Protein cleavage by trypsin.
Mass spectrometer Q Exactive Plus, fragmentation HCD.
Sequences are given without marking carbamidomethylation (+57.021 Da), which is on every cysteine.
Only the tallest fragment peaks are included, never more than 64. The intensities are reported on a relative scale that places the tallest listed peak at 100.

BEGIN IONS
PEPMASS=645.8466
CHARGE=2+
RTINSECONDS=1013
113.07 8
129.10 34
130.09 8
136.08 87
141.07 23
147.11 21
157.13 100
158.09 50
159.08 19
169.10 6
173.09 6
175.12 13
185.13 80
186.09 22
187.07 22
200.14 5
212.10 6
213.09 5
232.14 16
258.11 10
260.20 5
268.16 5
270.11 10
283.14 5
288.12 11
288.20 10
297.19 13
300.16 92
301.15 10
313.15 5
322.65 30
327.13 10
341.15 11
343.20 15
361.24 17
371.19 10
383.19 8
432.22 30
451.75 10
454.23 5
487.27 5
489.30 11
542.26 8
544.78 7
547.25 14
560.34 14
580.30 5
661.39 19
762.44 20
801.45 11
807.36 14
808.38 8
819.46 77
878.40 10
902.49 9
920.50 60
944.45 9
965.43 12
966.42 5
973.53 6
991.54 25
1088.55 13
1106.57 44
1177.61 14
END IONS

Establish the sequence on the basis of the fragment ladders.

The precursor m/z of 645.8466 at charge 2+ translates to a neutral mass of 1289.679 Da.

y ions, from the C-terminus, starting at water plus a proton (19.018):
y1 147.11: +128.09 = K
y2 260.20: +113.09 = L/I
y3 361.24: +101.04 = T
y4 489.30: +128.06 = Q
y5 560.34: +71.04 = A
y6 661.39: +101.05 = T
y7 762.44: +101.05 = T
y8 819.46: +57.02 = G
y9 920.50: +101.04 = T
y10 991.54: +71.04 = A
y11 1106.57: +115.03 = D
y12 1177.61: +71.04 = A
From the last y ion to the whole peptide (MH+): 113.08 = L/I

b-ion ladder, read starting at the N-terminus, from a single proton (1.007):
b2 185.13: +184.12 = tentatively A + L/I, order unknown
b3 300.16: +115.03 = D
b4 371.19: +71.03 = A

Record: peptide LADATGTTAQTIK, matched; mass 1289.683 Da, calculated. Note that the steps do not separate L from I.

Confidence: 99%
Peaks accounted for: 129.10 [y1-H2O], 130.09 [y1-NH3], 141.07 [int. TG-H2O], 147.11 [y1], 157.13 [a2], 159.08 [int. TG], 173.09 [int. AT], 185.13 [b2], 187.07 [int. AD], 258.11 [int. ADA], 260.20 [y2], 270.11 [int. DAT-H2O], 288.12 [int. DAT], 300.16 [b3], 343.20 [a4], 361.24 [y3], 371.19 [b4], 451.75 [y9-H2O 2+], 454.23 [b5-H2O], 487.27 [y10-H2O 2+], 489.30 [y4], 544.78 [y11-H2O 2+], 560.34 [y5], 580.30 [y12-H2O 2+], 661.39 [y6], 762.44 [y7], 801.45 [y8-H2O], 819.46 [y8], 902.49 [y9-H2O], 920.50 [y9], 973.53 [y10-H2O], 991.54 [y10], 1088.55 [y11-H2O], 1106.57 [y11], 1177.61 [y12]
Looks chimeric with: NAPAKPNDYSAYPDAEGR, 3+, precursor 645.97. Ions: 175.12 [y1], 186.09 [b2], 232.14 [y2], 283.14 [b3], 432.22 [y4], 547.25 [y5], 807.36 [y7], 878.40 [y8], 965.43 [y9]